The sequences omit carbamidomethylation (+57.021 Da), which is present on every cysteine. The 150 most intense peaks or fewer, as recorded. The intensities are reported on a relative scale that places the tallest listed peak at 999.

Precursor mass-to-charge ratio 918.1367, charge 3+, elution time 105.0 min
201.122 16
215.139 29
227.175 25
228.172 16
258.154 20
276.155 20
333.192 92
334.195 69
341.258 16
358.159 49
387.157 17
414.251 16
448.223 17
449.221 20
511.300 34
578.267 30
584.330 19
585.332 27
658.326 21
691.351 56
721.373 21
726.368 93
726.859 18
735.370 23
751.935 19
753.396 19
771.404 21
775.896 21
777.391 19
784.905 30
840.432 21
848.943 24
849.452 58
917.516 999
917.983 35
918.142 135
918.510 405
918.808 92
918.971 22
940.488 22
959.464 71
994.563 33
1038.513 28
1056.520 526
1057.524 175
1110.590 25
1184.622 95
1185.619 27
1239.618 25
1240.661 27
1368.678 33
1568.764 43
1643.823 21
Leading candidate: RTPGVGKEDAVEETVKPGPEEGTLEK, highly likely, 90%
Modifications: none | Mass error: -1.6 ppm | Share of listed intensity explained: 42% | Bonds covered: 11 of 25 | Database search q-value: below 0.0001 | Order not fixed by the main ion series: R1-T2, P3-V5, G6-D9, A10-V11, G18-L24, E25-K26
Annotation: 201.122 internal TV, 215.139 internal TL, 228.172 internal VK, 258.154 b(2), 276.155 y(2), 358.159 internal VEE, 511.300 b(5), 726.368 b(14)-H2O^2, 726.859 b(14)-NH3^2, 735.370 b(14)^2, 775.896 b(15)-H2O^2, 784.905 b(15)^2, 840.432 b(16)-NH3^2, 848.943 b(16)^2, 918.142 precursor^3, 940.488 b(9), 959.464 y(9), 1038.513 y(10)-H2O, 1056.520 y(10), 1057.524 y(10) M+1, 1110.590 b(11), 1184.622 y(11), 1185.619 y(11) M+1, 1239.618 b(12), 1368.678 b(13), 1568.764 b(15)

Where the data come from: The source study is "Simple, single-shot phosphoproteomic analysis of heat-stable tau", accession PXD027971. Species listed for the study: Macaca mulatta and Rattus norvegicus. Conditions of this sample: material: dorsolateral prefrontal cortex; time: 25.3 years of age; age group: aged; extract: heat-stable fraction, total lysate (unenriched). Peptides were produced with trypsin as the protease. Instrument of acquisition: Q Exactive.